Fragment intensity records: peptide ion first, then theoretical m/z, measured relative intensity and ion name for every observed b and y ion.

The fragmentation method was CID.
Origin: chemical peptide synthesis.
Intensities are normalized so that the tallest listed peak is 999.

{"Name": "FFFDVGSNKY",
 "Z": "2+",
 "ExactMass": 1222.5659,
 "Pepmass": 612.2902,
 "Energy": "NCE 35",
 "peaks": {"182.08": [90, "y1"], "295.14": [410, "b2"], "310.18": [30, "y2"], "424.22": [40, "y3"], "442.21": [100, "b3"], "465.22": [70, "y8^2"], "511.25": [130, "y4"], "521.75": [120, "b9^2"], "538.76": [50, "y9^2"], "557.24": [260, "b4"], "568.27": [639, "y5"], "656.31": [450, "b5"], "667.34": [200, "y6"], "713.33": [90, "b6"], "782.37": [290, "y7"], "800.36": [40, "b7"], "914.40": [70, "b8"], "929.44": [999, "y8"], "1042.50": [370, "b9"], "1076.50": [40, "y9"]}}

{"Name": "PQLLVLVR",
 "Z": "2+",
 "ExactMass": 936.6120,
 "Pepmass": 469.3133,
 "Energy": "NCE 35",
 "peaks": {"175.12": [50, "y1"], "226.12": [450, "b2"], "274.19": [60, "y2"], "300.22": [10, "y5^2"], "339.20": [300, "b3"], "387.27": [170, "y3"], "420.79": [60, "y7^2"], "452.29": [250, "b4"], "486.34": [280, "y4"], "551.36": [70, "b5"], "599.42": [470, "y5"], "664.44": [60, "b6"], "712.51": [999, "y6"], "763.51": [30, "b7"], "840.57": [100, "y7"]}}

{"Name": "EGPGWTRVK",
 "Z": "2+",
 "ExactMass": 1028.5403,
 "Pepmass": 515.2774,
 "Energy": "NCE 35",
 "peaks": {"147.11": [10, "y1"], "187.07": [10, "b2"], "246.18": [40, "y2"], "341.15": [90, "b4"], "345.21": [30, "y5^2"], "373.72": [10, "y6^2"], "392.69": [10, "b7^2"], "402.28": [110, "y3"], "422.25": [879, "y7^2"], "442.22": [50, "b8^2"], "450.76": [999, "y8^2"], "503.33": [400, "y4"], "527.22": [20, "b5"], "628.27": [10, "b6"], "689.41": [160, "y5"], "746.43": [100, "y6"], "784.37": [40, "b7"], "843.48": [20, "y7"], "883.44": [120, "b8"]}}

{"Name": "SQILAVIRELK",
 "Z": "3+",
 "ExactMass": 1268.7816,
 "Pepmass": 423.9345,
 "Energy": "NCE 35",
 "peaks": {"216.10": [130, "b2"], "260.20": [40, "y2"], "329.18": [30, "b3"], "389.24": [20, "y3"], "414.77": [30, "y7^2"], "471.31": [220, "y8^2"], "505.80": [20, "b9^2"], "527.85": [999, "y9^2"], "591.88": [10, "y10^2"]}}

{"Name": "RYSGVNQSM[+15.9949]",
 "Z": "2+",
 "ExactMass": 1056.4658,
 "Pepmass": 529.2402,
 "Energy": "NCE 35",
 "peaks": {"166.05": [269, "y1"], "253.09": [692, "y2"], "320.17": [154, "b2"], "381.14": [115, "y3"], "407.20": [365, "b3"], "446.72": [154, "b8^2"], "464.23": [134, "b4"], "495.19": [615, "y4"], "563.29": [576, "b5"], "594.26": [19, "y5"], "651.28": [288, "y6"], "677.34": [327, "b6"], "738.31": [154, "y7"], "805.40": [961, "b7"], "892.43": [999, "b8"]}}

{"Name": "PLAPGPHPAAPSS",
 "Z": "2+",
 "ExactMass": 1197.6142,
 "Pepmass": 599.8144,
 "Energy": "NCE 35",
 "peaks": {"211.14": [160, "b2"], "282.18": [250, "b3"], "290.13": [170, "y3"], "335.69": [20, "b7^2"], "361.17": [40, "y4"], "379.23": [20, "b4"], "419.73": [40, "b9^2"], "436.26": [30, "b5"], "455.25": [30, "b10^2"], "459.23": [80, "y10^2"], "494.75": [140, "y11^2"], "503.78": [80, "b11^2"], "529.26": [230, "y6"], "533.31": [150, "b6"], "547.29": [150, "b12^2"], "551.29": [180, "y12^2"], "666.32": [30, "y7"], "670.37": [230, "b7"], "763.37": [30, "y8"], "767.42": [20, "b8"], "820.39": [60, "y9"], "838.46": [60, "b9"], "909.49": [400, "b10"], "917.45": [999, "y10"], "988.48": [230, "y11"], "1101.57": [10, "y12"]}}

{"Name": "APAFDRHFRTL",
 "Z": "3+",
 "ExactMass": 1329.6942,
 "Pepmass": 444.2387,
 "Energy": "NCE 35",
 "peaks": {"169.10": [53, "b2"], "415.24": [184, "y6^2"], "472.76": [53, "y7^2"], "546.29": [237, "y8^2"], "581.81": [999, "y9^2"], "630.34": [368, "y10^2"]}}

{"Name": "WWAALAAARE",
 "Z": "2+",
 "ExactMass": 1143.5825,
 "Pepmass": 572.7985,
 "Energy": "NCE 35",
 "peaks": {"304.16": [70, "y2"], "373.17": [470, "b2"], "375.20": [170, "y3"], "386.72": [10, "y8^2"], "444.20": [170, "b3"], "446.24": [380, "y4"], "479.76": [10, "y9^2"], "499.27": [639, "b9^2"], "515.24": [160, "b4"], "517.27": [589, "y5"], "628.32": [270, "b5"], "630.36": [270, "y6"], "699.36": [210, "b6"], "701.39": [270, "y7"], "770.40": [100, "b7"], "772.43": [999, "y8"], "841.44": [60, "b8"], "958.51": [20, "y9"], "997.54": [90, "b9"]}}

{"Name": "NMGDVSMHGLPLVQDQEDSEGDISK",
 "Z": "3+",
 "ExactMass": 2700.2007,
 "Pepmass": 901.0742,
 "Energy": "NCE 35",
 "peaks": {"347.23": [50, "y3"], "418.14": [20, "b4"], "462.26": [30, "y4"], "517.21": [10, "b5"], "519.28": [100, "y5"], "554.24": [30, "y10^2"], "570.25": [30, "b11^2"], "604.24": [20, "b6"], "611.76": [30, "y11^2"], "626.79": [100, "b12^2"], "648.32": [50, "y6"], "675.79": [230, "y12^2"], "725.32": [100, "y13^2"], "735.28": [110, "b7"], "740.36": [190, "b14^2"], "781.86": [20, "y14^2"], "797.87": [70, "b15^2"], "830.39": [999, "y15^2"], "850.38": [220, "y8"], "861.90": [140, "b16^2"], "872.34": [40, "b8"], "886.93": [30, "y16^2"], "926.42": [160, "b17^2"], "929.36": [30, "b9"], "979.42": [200, "y9"], "983.94": [130, "b18^2"], "1027.45": [80, "b19^2"], "1042.44": [649, "b10"], "1091.97": [50, "b20^2"], "1093.01": [190, "y20^2"], "1107.48": [120, "y10"], "1120.48": [40, "b21^2"], "1139.50": [20, "b11"], "1142.54": [90, "y21^2"], "1178.00": [150, "b22^2"], "1200.06": [30, "y22^2"], "1222.51": [230, "y11"], "1228.57": [500, "y23^2"], "1234.54": [290, "b23^2"], "1252.58": [110, "b12"], "1278.05": [50, "b24^2"], "1294.09": [10, "y24^2"], "1350.57": [130, "y12"], "1351.65": [280, "b13"], "1449.63": [40, "y13"], "1479.71": [20, "b14"], "1594.74": [10, "b15"], "1659.77": [20, "y15"]}}

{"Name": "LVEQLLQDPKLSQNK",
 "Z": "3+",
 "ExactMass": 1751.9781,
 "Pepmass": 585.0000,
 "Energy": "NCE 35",
 "peaks": {"213.16": [60, "b2"], "342.20": [20, "b3"], "407.74": [20, "y7^2"], "529.29": [60, "y9^2"], "642.37": [10, "y11^2"], "696.43": [20, "b6"], "706.40": [140, "y12^2"], "770.92": [999, "y13^2"], "803.94": [70, "b14^2"], "820.45": [40, "y14^2"]}}

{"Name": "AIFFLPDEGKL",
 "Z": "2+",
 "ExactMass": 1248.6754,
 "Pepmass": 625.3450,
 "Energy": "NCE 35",
 "peaks": {"185.13": [30, "b2"], "260.20": [20, "y2"], "317.22": [40, "y3"], "332.20": [150, "b3"], "446.26": [50, "y4"], "479.27": [260, "b4"], "533.28": [619, "y9^2"], "559.80": [40, "b10^2"], "561.29": [30, "y5"], "589.83": [10, "y10^2"], "592.35": [749, "b5"], "658.34": [999, "y6"], "689.40": [20, "b6"], "771.42": [360, "y7"], "804.43": [20, "b7"], "918.49": [290, "y8"], "933.47": [50, "b8"], "990.49": [40, "b9"], "1065.56": [380, "y9"], "1118.59": [60, "b10"]}}

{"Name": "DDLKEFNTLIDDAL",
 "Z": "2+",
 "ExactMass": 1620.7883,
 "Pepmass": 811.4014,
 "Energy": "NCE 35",
 "peaks": {"318.17": [20, "y3"], "344.15": [50, "b3"], "433.19": [110, "y4"], "472.24": [30, "b4"], "482.22": [20, "b8^2"], "538.77": [30, "b9^2"], "546.28": [150, "y5"], "595.31": [110, "b10^2"], "601.28": [90, "b5"], "639.83": [30, "y11^2"], "652.82": [70, "b11^2"], "659.36": [150, "y6"], "696.37": [110, "y12^2"], "710.34": [290, "b12^2"], "745.85": [999, "b13^2"], "748.35": [230, "b6"], "753.89": [130, "y13^2"], "760.41": [160, "y7"], "862.39": [130, "b7"], "874.45": [100, "y8"], "963.44": [170, "b8"], "1021.52": [70, "y9"], "1076.53": [360, "b9"], "1150.56": [90, "y10"], "1189.61": [539, "b10"], "1278.66": [40, "y11"], "1304.64": [70, "b11"], "1419.66": [50, "b12"], "1490.70": [20, "b13"]}}

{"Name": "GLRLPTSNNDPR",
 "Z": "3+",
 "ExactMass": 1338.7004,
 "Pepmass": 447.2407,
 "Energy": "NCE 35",
 "peaks": {"175.12": [20, "y1"], "269.18": [10, "b5^2"], "272.17": [999, "y2"], "308.15": [30, "y5^2"], "319.70": [60, "b6^2"], "327.21": [30, "b3"], "351.66": [30, "y6^2"], "363.22": [40, "b7^2"], "387.20": [50, "y3"], "402.19": [30, "y7^2"], "420.24": [70, "b8^2"], "440.30": [60, "b4"], "477.26": [50, "b9^2"], "501.24": [60, "y4"], "534.78": [779, "b10^2"], "585.30": [50, "y10^2"], "615.28": [40, "y5"], "638.40": [50, "b6"], "641.85": [10, "y11^2"], "702.32": [30, "y6"], "725.43": [30, "b7"]}}